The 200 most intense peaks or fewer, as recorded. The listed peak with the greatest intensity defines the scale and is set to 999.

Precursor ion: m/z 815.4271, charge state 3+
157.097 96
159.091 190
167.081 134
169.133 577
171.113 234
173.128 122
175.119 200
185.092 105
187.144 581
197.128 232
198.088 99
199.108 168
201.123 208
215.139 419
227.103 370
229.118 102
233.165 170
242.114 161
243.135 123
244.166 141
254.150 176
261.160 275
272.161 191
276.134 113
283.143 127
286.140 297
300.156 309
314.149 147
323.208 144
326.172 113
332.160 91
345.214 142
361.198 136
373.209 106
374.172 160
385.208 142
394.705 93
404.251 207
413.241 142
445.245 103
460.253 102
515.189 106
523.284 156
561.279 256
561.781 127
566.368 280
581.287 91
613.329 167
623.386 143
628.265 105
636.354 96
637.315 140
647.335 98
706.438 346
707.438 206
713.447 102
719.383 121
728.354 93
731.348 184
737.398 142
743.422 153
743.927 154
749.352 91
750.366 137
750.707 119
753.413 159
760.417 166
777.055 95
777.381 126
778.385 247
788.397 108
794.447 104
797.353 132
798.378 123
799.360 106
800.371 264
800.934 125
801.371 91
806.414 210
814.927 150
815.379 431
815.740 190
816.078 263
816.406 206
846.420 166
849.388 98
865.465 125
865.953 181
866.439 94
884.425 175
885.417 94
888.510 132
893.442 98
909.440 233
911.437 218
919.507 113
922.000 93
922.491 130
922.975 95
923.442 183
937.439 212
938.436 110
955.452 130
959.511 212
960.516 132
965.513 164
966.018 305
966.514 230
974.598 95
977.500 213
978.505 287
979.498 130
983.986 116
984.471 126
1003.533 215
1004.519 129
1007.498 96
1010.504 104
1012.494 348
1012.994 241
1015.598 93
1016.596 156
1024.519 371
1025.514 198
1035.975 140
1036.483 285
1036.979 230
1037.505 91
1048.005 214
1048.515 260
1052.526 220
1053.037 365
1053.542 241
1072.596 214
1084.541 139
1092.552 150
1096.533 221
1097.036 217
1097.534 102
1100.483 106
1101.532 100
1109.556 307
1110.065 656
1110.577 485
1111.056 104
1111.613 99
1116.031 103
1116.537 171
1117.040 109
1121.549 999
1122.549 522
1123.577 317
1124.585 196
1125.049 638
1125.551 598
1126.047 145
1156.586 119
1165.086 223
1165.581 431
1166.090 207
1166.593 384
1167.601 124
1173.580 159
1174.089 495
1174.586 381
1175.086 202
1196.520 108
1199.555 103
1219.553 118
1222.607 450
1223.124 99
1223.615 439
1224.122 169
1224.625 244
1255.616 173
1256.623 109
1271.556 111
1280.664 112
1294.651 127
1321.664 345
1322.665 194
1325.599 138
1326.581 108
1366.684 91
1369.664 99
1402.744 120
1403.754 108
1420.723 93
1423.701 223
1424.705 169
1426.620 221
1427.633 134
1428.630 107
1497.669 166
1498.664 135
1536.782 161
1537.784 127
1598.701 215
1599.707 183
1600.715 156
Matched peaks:
- y2-NH3, 201.12
- y3-NH3, 272.16
- y5, 523.28
- y11²⁺, 561.28
- y11²⁺ isotope, 561.78
- b6, 636.35
- b7-H2O, 719.38
- b7, 737.40
- y8, 794.45
- b8-H2O, 893.44
- b8, 911.44
- b9-NH3, 1007.50
- b9, 1024.52
- b9 isotope, 1025.51
- y20-NH3²⁺, 1053.04
- y20-NH3²⁺ isotope, 1053.54
- y11, 1121.55
- y11 isotope, 1122.55
- b10, 1123.58
- b10 isotope, 1124.59
- y12, 1222.61
- y12 isotope, 1223.62
- y12 2nd isotope, 1224.63
- y13, 1321.66
- y13 isotope, 1322.67
- b13-H2O, 1402.74
- b13-H2O isotope, 1403.75
- y14, 1420.72
Sequence: GHQLSITC[Propionamide]LVVTPDDSAIFSAAK - 30%
Observed mass: 2443.259 Da

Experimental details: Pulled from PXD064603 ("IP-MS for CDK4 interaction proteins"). The sample originates from Homo sapiens. Recorded for this sample: strain: HEK-293T; material: cells; genotype: Flag-CDK4 overexpression; treatment: anti-Flag immunoprecipitation; time: 48 h after transfection; extract: Flag M2-agarose pull-down, SDS-PAGE. The protein sample was treated with trypsin for digestion. MS2 spectra: HCD, acquired on Orbitrap Fusion Lumos.